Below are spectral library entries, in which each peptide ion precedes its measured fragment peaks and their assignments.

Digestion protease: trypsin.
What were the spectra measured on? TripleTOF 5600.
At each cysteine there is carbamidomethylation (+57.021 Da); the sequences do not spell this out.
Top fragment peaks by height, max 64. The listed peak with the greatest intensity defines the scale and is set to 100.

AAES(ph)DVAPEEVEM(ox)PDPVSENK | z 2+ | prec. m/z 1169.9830
<pre>
1615.705 / 100.0% y14
626.278 / 56.5% b7-H3PO4
1120.993 / 51.0% precursor-H3PO4^2
1686.757 / 45.6% y15
724.258 / 37.6% b7
885.405 / 32.2%
673.352 / 29.5% y6
555.241 / 26.9% b6-H3PO4
1161.366 / 26.9%
1161.515 / 24.3% y10
1454.532 / 18.9% b13
1666.622 / 16.1% b15
1161.624 / 13.6%
1079.369 / 13.4% b10
598.272 / 10.7%
625.233 / 10.7%
696.244 / 10.7%
808.375 / 10.7% y14^2
1121.473 / 10.7%
1260.538 / 10.7%
1307.491 / 10.7% b12
456.185 / 8.1%
556.253 / 8.1%
625.172 / 8.1%
653.211 / 8.1% b6
943.350 / 8.1%
1080.479 / 8.1% b11-H3PO4
1260.611 / 8.1%
1552.729 / 8.1%
1551.681 / 5.4%
341.132 / 5.4%
349.145 / 5.4%
390.194 / 5.4% y3
395.146 / 5.4%
477.228 / 5.4% y4
478.187 / 5.4%
537.232 / 5.4%
554.142 / 5.4% b5
635.214 / 5.4% b6-H2O
674.342 / 5.4%
843.867 / 5.4% y15^2
852.362 / 5.4% b9-H3PO4
1097.509 / 5.4% y10-CH4SO
1119.899 / 5.4%
1138.489 / 5.4%
1158.021 / 5.4%
1356.543 / 5.4% b13-H3PO4
1390.623 / 5.4%
1551.774 / 5.4%
1568.587 / 5.4%
1597.766 / 5.4%
1598.722 / 5.4%
1687.782 / 5.4%
1785.806 / 5.4% y16
1981.854 / 2.9%
1454.430 / 2.7%
943.409 / 2.7%
1950.817 / 2.7%
</pre>
Estimated confidence: confident, 99%

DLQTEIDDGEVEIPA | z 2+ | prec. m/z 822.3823
<pre>
1457.661 / 100.0% b13
782.201 / 62.6%
187.107 / 59.6% y2
1344.580 / 33.1% b12
710.180 / 22.1%
351.068 / 19.5%
1116.469 / 19.1% b10
1439.656 / 18.4% b13-H2O
279.046 / 18.0%
638.159 / 18.0%
1215.533 / 14.7% b11
700.352 / 12.5% b6
758.321 / 11.3%
323.072 / 10.7%
569.255 / 10.6% b5-H2O
566.135 / 10.0%
587.269 / 9.9% b5
1326.566 / 9.0% b12-H2O
987.422 / 7.7% b9
784.201 / 7.6%
494.120 / 7.3%
1098.462 / 7.2% b10-H2O
1197.521 / 6.6% b11-H2O
645.235 / 6.0%
223.053 / 5.7%
637.157 / 5.5%
300.192 / 5.3% y3
565.132 / 5.1%
357.177 / 4.9% b3
729.337 / 4.6%
444.036 / 4.6%
458.225 / 4.6% b4
930.408 / 4.6% b8
871.402 / 4.5%
493.111 / 4.5%
440.212 / 4.4% b4-H2O
1057.499 / 4.3% y10
682.335 / 4.3% b6-H2O
395.097 / 4.3%
372.020 / 4.3%
179.029 / 4.2%
442.047 / 4.2%
370.019 / 4.0%
423.085 / 4.0%
742.308 / 3.8%
229.118 / 3.8% b2
730.134 / 3.8%
443.035 / 3.7%
251.048 / 3.7%
969.416 / 3.7% b9-H2O
740.314 / 3.7%
802.161 / 3.6%
424.094 / 3.6%
2445.564 / 3.5%
944.418 / 3.4% y9
528.294 / 3.3% y5
586.096 / 3.3%
371.017 / 3.3%
422.091 / 3.3%
441.205 / 3.2%
120.082 / 3.1%
516.197 / 3.1%
533.255 / 3.0%
640.163 / 3.0%
</pre>
Estimated confidence: confident, 99%

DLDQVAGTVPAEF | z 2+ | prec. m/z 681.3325
<pre>
463.218 / 100.0% y4
881.435 / 51.1% b9-H2O
298.140 / 37.2% internal PAE
277.118 / 32.6% y2-H2O
899.448 / 28.7% b9
571.271 / 27.0% b5
562.289 / 18.7% y5
800.376 / 18.2% b8
782.366 / 18.0% b8-H2O
791.391 / 15.7% y8
642.310 / 15.6% b6
472.204 / 15.4% b4
169.097 / 12.7% internal PA
554.247 / 12.0% b5-NH3
166.086 / 11.9% y1
229.117 / 11.1% b2
720.358 / 10.9% y7
244.092 / 10.6% internal DQ
201.122 / 10.1% a2
295.129 / 9.9% y2
120.082 / 9.9% immonium F
863.425 / 9.9%
231.113 / 9.2%
344.144 / 7.3% b3
625.300 / 6.7%
543.276 / 6.6% a5
343.163 / 6.5% internal DQV
1196.578 / 6.4% b12
141.102 / 6.3% internal PA-CO
361.171 / 6.1%
526.252 / 5.8%
445.206 / 5.4% y4-H2O
699.328 / 4.9% b7
201.086 / 4.8% internal AE
270.146 / 4.7%
1049.523 / 4.7% b11-H2O
1067.533 / 4.3% b11
853.444 / 4.2%
654.301 / 4.1%
357.177 / 4.1% internal LDQ
366.167 / 4.0% y3
753.384 / 4.0%
653.326 / 4.0%
1343.649 / 4.0%
385.169 / 3.9%
624.296 / 3.9% b6-H2O
411.221 / 3.8%
1178.560 / 3.7% b12-H2O
555.266 / 3.7%
537.239 / 3.6%
765.346 / 3.6%
663.332 / 3.6% y6
283.173 / 3.6%
527.273 / 3.4%
311.172 / 3.4%
444.209 / 3.3% a4
458.187 / 3.3%
539.286 / 3.1%
397.208 / 3.0% internal VPAE
326.134 / 3.0% b3-H2O
890.466 / 2.8% y9
230.113 / 2.5% internal AGT
626.320 / 2.5%
212.103 / 2.5% internal AGT-H2O
</pre>
Estimated confidence: confident, 99%

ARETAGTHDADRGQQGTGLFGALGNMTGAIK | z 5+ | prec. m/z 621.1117
<pre>
791.408 / 100.0% y8
1809.832 / 59.0% b18
120.081 / 41.0% immonium F
1922.910 / 37.1% b19
2127.010 / 30.8% b21
734.383 / 27.1% y7
1894.924 / 21.3% a19
774.377 / 20.0% y8-NH3
2198.042 / 18.2% b22
489.302 / 17.2% y5
388.257 / 14.1% y4
939.425 / 13.9% b9
904.497 / 13.2% y9
687.341 / 13.0% b7
532.226 / 9.7%
659.350 / 8.9% a7
669.330 / 8.8% b7-H2O
1125.501 / 8.5% b11
515.198 / 8.2%
1651.756 / 8.1% b16
586.290 / 7.6% b6
110.071 / 7.2% immonium H
1791.837 / 7.2%
1791.821 / 7.0% b18-H2O
147.111 / 7.0% y1
230.115 / 7.0% internal TAG
710.337 / 6.8%
2069.968 / 6.7% b20
205.099 / 6.3% internal FG
733.847 / 6.2% b14^2
887.450 / 5.9% y9-NH3
1781.835 / 5.8% a18
369.120 / 5.8%
939.441 / 5.8%
497.178 / 5.6%
545.229 / 5.4%
643.321 / 5.4%
603.265 / 5.1%
452.753 / 5.1% y9^2
260.195 / 5.0% y2
986.416 / 5.0%
1594.734 / 5.0% b15
469.175 / 4.8%
876.912 / 4.8% b17^2
1032.548 / 4.8% y11
578.939 / 4.5%
641.302 / 4.4% b12^2
868.427 / 4.4%
527.214 / 4.4%
253.092 / 4.3% internal HD
717.370 / 4.3% y7-NH3
871.407 / 4.3%
584.955 / 4.3%
211.118 / 4.1% b2-NH3
962.961 / 4.1%
1027.493 / 4.0%
439.203 / 3.8%
579.266 / 3.8%
1099.517 / 3.8% b22^2
1765.817 / 3.8%
734.028 / 3.8%
347.113 / 3.6%
529.276 / 3.6% b5
628.285 / 3.5%
</pre>
Estimated confidence: confident, 99%

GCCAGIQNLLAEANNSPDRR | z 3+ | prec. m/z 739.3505
<pre>
2216.029 / 100.0%
1767.914 / 82.4% y16
919.974 / 46.0% y17^2
1998.960 / 39.6% y18
718.345 / 35.5%
920.487 / 35.1%
1597.824 / 32.4% y14
253.094 / 22.4%
287.077 / 20.9%
503.270 / 18.9%
617.299 / 17.5%
218.060 / 16.9% b2
331.226 / 16.9% y2
378.092 / 16.9% b3
846.380 / 16.0%
932.524 / 15.0%
368.167 / 13.7%
593.274 / 13.0%
228.136 / 12.8%
358.118 / 12.2%
735.384 / 12.2% y13^2
855.958 / 12.2% y15^2
980.438 / 12.2%
644.292 / 11.6%
338.188 / 11.5%
339.171 / 11.5%
374.199 / 11.5%
856.445 / 10.8%
290.148 / 10.1%
201.033 / 10.1%
634.332 / 10.1%
1069.444 / 9.6%
666.998 / 9.5%
341.216 / 9.5%
726.354 / 9.5% y6-H2O
790.910 / 9.5% y14-NH3^2
110.074 / 8.8%
991.499 / 8.2% y18-NH3^2
175.121 / 8.1% y1
452.276 / 8.1%
453.241 / 8.1%
467.228 / 8.1%
493.244 / 8.1%
537.269 / 8.1%
548.236 / 8.1%
565.278 / 8.1% y10^2
574.229 / 8.1%
934.474 / 8.1%
948.442 / 8.1%
1225.606 / 8.1% y11-NH3
1452.693 / 8.1% y13-NH3
229.117 / 7.4%
1068.483 / 7.4%
1033.506 / 6.6%
1242.630 / 6.2% y11
1138.439 / 6.1%
102.059 / 6.1%
116.070 / 6.1%
136.072 / 6.1%
196.072 / 6.1%
1061.588 / 6.1%
1129.514 / 6.1% y10
1152.519 / 6.1%
1166.532 / 6.1%
</pre>
Estimated confidence: confident, 99%

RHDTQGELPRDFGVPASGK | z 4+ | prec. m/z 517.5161
<pre>
459.254 / 100.0% y5
409.198 / 85.8% b3
755.365 / 73.4% b13^2
291.168 / 56.5% y3
1429.746 / 49.2% y14
294.169 / 41.0% b2
2067.041 / 36.5% precursor
110.072 / 31.2% immonium H
204.134 / 31.2% y2
129.102 / 30.9% y1-H2O
249.148 / 30.1%
943.498 / 29.4%
459.261 / 29.3%
565.802 / 29.0% y11^2
362.203 / 28.9% y4
352.161 / 26.9%
746.848 / 26.9% b13-NH3^2
824.366 / 26.9% b7
510.242 / 25.4% b4
147.113 / 25.4% y1
492.226 / 25.2% b4-H2O
804.902 / 23.1% b14^2
238.116 / 19.3%
277.143 / 19.3% b2-NH3
256.130 / 19.2% internal PAS
331.159 / 19.2%
644.358 / 19.2%
130.094 / 18.8%
779.329 / 18.6%
1557.793 / 17.9% y15
232.620 / 15.4%
255.625 / 15.4% b4^2
790.905 / 15.4%
1054.538 / 14.7%
971.469 / 14.0%
807.348 / 13.7% b7-NH3
638.306 / 13.6% b5
556.251 / 13.6%
120.081 / 13.5% immonium F
133.591 / 13.5%
139.097 / 13.5%
140.084 / 13.5%
237.135 / 13.5%
471.239 / 13.5%
672.348 / 13.5% internal PRDFGV
770.895 / 13.5% y15-NH3^2
787.420 / 13.5%
573.280 / 13.3% internal PRDFG
264.140 / 13.2%
337.210 / 13.0%
695.334 / 12.9% b6
983.476 / 12.8%
796.388 / 12.5% b14-NH3^2
872.407 / 12.1%
141.104 / 12.1% internal PA-CO
319.654 / 11.7% b5^2
169.099 / 11.5% internal PA
102.058 / 11.5%
115.090 / 11.5%
266.175 / 11.5% a2
348.161 / 11.5% b6^2
412.692 / 11.5% b7^2
513.263 / 11.5% precursor-NH3^4
757.461 / 11.5%
</pre>
Estimated confidence: confident, 99%